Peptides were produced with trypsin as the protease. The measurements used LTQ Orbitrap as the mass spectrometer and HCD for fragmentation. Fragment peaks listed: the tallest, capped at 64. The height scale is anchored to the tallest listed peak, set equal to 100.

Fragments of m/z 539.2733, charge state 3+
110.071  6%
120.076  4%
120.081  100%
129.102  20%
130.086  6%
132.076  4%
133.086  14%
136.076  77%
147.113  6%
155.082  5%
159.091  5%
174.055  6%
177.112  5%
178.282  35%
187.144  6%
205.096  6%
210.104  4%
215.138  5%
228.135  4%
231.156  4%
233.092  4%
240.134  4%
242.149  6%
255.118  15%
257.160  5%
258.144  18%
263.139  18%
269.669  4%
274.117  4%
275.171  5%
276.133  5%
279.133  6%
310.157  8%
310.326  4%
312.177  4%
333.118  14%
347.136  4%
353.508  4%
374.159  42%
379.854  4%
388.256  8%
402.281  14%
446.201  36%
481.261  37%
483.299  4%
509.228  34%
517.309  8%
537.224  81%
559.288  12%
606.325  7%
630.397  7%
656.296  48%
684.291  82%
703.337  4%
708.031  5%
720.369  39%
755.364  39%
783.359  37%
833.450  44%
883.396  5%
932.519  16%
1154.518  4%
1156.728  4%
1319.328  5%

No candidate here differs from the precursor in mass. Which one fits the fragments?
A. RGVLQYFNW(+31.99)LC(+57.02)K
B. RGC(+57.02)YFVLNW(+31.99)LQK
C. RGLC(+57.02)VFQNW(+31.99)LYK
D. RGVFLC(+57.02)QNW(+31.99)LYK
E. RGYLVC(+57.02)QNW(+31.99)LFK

Option B: RGC(+57.02)YFVLNW(+31.99)LQK. Matching the b and y ions to the spectrum gives 1 for A, 11 for B, 2 for C, 2 for D and 1 for E.

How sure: good, 90%
Fragment matches:
- imm F, 120.081
- b5, 684.291
- b4, 537.224
- imm Y, 136.076
- a5, 656.296
- y6, 833.450
- b3, 374.159
- a6, 755.364
- y5, 720.369
- b6, 783.359
- int. LNW(+31.99), 446.201
- a4, 509.228
- y1-H2O, 129.102
- y2-NH3, 258.144
- y7, 932.519
- int. NW(+31.99), 333.118
- int. LNW(+31.99)L, 559.288
- y3, 388.256
- y4, 606.325
- y1-NH3, 130.086
- int. LQ, 242.149
- y1, 147.113
- y2-H2O, 257.160
- y2, 275.171
- imm W, 159.091
- y5-NH3, 703.337
- int. LN, 228.135